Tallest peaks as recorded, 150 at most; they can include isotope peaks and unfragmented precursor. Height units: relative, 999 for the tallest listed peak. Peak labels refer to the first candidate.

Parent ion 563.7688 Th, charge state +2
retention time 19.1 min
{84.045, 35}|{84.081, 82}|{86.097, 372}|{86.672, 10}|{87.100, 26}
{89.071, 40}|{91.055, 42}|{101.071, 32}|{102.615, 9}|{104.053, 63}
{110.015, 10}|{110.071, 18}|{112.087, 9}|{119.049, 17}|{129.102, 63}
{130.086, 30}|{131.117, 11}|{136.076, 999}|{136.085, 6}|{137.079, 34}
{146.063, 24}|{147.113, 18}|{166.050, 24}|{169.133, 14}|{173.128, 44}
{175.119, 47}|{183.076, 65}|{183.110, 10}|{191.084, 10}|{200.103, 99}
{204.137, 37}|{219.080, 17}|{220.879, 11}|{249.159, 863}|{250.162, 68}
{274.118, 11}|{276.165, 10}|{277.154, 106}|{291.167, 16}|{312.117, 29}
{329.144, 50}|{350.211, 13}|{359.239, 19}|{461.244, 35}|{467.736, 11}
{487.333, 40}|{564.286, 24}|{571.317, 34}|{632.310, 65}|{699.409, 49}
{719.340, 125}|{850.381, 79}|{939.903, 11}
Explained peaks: y1 (175.119), y2 (276.165), y4 (461.244), y6 (632.310), y7 (719.340), y8 (850.381), b2 (277.154), a2 (249.159), int. MS-CO (191.084), int. MS (219.080), immonium Q-NH3 (84.045), immonium L/I (86.097), immonium Q (101.071), immonium M (104.053), immonium R-NH3 (112.087), immonium Y (136.076), immonium L/I iso1 (87.100), immonium Y iso1 (137.079), a2 iso1 (250.162)
Shortlist:
1) YIMSGNGQTR - almost certain
PTMs: none | Calculated mass: 1125.5237 Da | Share of listed intensity explained: 75% | Backbone bonds with an ion: 6 of 9 | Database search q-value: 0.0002 | Stretches of unproven order: Y1-I2, G5-N6, G7-Q8

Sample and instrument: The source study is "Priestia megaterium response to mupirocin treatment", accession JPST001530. The sample comes from Priestia megaterium NBRC 15308 = ATCC 14581. Sample details: strain: NBRC 15308 (ATCC 14581). Digestion enzyme: trypsin. Mass spectrometer: Q Exactive.